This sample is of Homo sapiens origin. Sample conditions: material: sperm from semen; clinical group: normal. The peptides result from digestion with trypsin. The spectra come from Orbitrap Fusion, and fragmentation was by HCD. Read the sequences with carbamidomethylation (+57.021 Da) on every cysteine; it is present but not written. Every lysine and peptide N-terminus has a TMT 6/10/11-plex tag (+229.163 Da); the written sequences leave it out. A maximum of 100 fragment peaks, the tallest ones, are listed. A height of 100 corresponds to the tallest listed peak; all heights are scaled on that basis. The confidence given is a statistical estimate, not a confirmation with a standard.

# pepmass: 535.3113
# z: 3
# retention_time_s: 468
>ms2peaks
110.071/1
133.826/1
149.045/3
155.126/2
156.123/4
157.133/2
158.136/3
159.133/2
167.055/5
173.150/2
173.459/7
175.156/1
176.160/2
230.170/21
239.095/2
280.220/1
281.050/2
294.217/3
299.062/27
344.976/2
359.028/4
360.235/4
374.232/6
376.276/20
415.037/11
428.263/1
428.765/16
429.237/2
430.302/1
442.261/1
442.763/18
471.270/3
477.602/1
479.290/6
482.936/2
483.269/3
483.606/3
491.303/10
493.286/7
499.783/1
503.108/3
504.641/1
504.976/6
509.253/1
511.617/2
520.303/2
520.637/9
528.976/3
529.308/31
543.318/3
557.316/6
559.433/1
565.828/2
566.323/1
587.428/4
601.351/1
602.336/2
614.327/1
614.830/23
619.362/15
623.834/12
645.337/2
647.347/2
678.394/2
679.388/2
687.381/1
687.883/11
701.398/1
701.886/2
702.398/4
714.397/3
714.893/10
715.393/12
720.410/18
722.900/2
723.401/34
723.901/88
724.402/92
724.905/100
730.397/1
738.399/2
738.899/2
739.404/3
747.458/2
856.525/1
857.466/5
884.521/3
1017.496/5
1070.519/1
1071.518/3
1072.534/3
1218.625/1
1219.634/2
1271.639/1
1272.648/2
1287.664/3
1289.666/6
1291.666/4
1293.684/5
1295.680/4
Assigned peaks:
mz,ion
529.308,precursor-H2O+++
614.830,b6++
230.170,intact tag
376.276,y1+
720.410,y4+
442.763,b3++
619.362,y3+
491.303,y2+
493.286,b4++
557.316,b5++
374.232,b2++
1017.496,y6+
857.466,y5+
587.428,b1+
702.398,y4-H2O+
294.217,b1++
884.521,b3+
429.237,y5++
747.458,b2+
602.336,y3-NH3+
601.351,y3-H2O+
509.253,y6++
559.433,a1+
110.071,H immonium
856.525,a3+
Match: KCHTQDK, probability 99%
Formula: C60[13C]12H121N16[15N]3O19S; Monoisotopic mass: 1602.9120 Da; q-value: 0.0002; Taxon: Homo sapiens; Order taken from the database: none